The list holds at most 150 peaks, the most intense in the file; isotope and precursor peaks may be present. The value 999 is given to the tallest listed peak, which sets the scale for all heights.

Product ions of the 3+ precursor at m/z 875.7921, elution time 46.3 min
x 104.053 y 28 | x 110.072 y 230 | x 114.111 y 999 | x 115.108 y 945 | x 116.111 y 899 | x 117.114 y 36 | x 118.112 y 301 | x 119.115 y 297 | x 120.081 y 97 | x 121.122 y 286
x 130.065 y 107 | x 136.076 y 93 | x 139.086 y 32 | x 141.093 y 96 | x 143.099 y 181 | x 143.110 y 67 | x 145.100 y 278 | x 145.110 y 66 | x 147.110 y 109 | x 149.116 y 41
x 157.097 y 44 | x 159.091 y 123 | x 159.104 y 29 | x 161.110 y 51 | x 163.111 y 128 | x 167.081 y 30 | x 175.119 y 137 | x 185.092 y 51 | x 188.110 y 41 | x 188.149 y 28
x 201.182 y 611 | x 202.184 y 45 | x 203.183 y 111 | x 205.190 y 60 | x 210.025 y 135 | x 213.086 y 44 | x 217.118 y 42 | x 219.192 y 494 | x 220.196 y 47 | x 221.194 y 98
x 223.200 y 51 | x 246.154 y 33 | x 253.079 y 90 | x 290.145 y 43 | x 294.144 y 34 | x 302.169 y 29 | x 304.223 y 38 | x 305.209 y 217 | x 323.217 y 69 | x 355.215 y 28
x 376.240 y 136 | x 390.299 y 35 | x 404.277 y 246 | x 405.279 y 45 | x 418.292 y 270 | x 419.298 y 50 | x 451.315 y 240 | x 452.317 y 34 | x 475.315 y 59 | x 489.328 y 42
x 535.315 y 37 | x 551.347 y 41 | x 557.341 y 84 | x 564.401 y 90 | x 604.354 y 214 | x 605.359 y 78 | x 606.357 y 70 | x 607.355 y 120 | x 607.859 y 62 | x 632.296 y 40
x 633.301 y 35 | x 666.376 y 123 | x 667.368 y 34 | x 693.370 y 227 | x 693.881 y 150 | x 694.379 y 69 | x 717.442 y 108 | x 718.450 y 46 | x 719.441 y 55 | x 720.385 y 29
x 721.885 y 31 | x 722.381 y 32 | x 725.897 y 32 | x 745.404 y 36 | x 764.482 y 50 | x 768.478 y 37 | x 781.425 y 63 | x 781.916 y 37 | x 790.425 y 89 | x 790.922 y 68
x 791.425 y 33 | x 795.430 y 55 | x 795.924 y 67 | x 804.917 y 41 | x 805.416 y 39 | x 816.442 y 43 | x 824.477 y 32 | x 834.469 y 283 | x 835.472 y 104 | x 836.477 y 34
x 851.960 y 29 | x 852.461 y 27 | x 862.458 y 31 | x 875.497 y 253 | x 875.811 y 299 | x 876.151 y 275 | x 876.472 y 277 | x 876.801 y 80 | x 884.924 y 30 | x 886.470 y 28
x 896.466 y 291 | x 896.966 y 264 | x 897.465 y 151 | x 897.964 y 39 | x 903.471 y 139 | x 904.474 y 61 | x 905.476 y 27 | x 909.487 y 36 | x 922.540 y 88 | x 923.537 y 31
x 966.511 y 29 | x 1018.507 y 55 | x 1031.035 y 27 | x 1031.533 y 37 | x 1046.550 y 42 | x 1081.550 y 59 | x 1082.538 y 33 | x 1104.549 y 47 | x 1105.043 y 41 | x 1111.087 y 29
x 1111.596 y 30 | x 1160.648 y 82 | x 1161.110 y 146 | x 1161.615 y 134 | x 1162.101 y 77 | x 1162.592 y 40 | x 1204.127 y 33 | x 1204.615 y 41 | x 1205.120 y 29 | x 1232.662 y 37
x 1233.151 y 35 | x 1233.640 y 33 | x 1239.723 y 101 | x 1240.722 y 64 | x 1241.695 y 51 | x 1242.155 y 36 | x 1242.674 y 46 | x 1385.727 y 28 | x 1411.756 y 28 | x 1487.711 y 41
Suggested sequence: [+304.2054]-LGMLDPDEK[+304.2054]DSAGMPLTAR
Estimated confidence: 99%
Modified residues: an iTRAQ 8-plex tag on the N-terminus and an iTRAQ 8-plex tag on K9 | Mass error: -8.3 ppm | Bonds covered: 13 of 18 | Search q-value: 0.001 | Source protein: 1-Cys peroxiredoxin (C7M84_018764, A0A423SGR7) | Taxon: Penaeus vannamei | Precursor neutral mass: 2624.354 Da | Order taken from the database: M3-L4, P6-D7, G13-M14, P15-T17
Peak labels:
immonium M: 104.05
reporter ion: 114.11
reporter ion: 115.11
reporter ion: 116.11
reporter ion: 117.11
reporter ion: 118.11
reporter ion: 119.12
reporter ion: 121.12
y1: 175.12
y2: 246.15
a1: 390.30
b1: 418.29
b1 13C: 419.30
b2: 475.32
y5: 557.34
b4: 719.44
y11++: 725.90
y7: 745.40
y12-H2O++: 781.43
y12-NH3++: 781.92
y12++: 790.43
y12++ 13C: 790.92
y12++ 13C2: 791.43
y8: 816.44
b5: 834.47
b5 13C: 835.47
b5 13C2: 836.48
y14++: 896.47
y14++ 13C: 896.97
y14++ 13C2: 897.47
y14++ 13C3: 897.96
y9: 903.47
y9 13C: 904.47
y9 13C2: 905.48
y10: 1018.51
b7: 1046.55
y18++: 1104.55
y18++ 13C: 1105.04

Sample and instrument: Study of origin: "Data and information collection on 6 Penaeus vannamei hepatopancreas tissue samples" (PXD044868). This sample is of Penaeus vannamei origin. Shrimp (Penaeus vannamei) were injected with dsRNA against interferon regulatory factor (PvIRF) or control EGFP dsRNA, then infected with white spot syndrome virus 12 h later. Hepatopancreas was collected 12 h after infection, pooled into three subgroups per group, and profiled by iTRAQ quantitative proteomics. Sample details: material: hepatopancreas; treatment: white spot syndrome virus infection; time: 12 h post infection. The protein sample was treated with trypsin for digestion. Instrument used: Q Exactive HF.